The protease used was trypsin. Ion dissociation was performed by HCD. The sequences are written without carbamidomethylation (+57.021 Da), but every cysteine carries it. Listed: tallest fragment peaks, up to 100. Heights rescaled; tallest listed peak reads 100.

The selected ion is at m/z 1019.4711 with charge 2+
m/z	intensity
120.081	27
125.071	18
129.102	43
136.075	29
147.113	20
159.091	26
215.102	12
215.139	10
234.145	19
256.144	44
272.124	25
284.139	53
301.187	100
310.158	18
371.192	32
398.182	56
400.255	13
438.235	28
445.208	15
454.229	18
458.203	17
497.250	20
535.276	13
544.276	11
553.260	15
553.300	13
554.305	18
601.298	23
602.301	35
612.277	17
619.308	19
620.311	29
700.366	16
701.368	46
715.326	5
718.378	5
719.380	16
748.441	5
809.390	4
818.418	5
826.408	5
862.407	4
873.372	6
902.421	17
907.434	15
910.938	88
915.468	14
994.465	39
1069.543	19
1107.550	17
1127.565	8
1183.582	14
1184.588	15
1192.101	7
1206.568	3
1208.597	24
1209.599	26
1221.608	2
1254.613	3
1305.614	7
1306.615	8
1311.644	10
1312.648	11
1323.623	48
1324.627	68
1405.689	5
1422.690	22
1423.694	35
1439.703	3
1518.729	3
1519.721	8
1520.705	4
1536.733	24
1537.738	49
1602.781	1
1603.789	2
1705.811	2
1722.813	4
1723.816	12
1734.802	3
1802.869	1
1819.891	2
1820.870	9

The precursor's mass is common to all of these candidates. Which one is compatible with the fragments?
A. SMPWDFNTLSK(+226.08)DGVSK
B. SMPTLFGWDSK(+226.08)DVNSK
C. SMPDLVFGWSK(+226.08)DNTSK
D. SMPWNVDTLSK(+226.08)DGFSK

Pick D, SMPWNVDTLSK(+226.08)DGFSK. Ion types: b and y; matched: 5 for A, 4 for B, 4 for C and 13 for D.

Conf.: 90%
Peak labels: 120.081 immonium F, 129.102 y1-H2O, 147.113 y1, 159.091 immonium W, 234.145 y2, 398.182 int(PWN), 438.235 y4, 497.250 int(PWNV), 553.260 y5, 612.277 int(PWNVD), 715.326 b6, 907.434 y6, 994.465 y7, 1107.550 y8, 1208.597 y9, 1209.599 y9 isotope, 1305.614 y10-H2O, 1306.615 y10-H2O isotope, 1323.623 y10, 1324.627 y10 isotope, 1422.690 y11, 1423.694 y11 isotope, 1518.729 y12-H2O, 1519.721 y12-NH3, 1536.733 y12, 1722.813 y13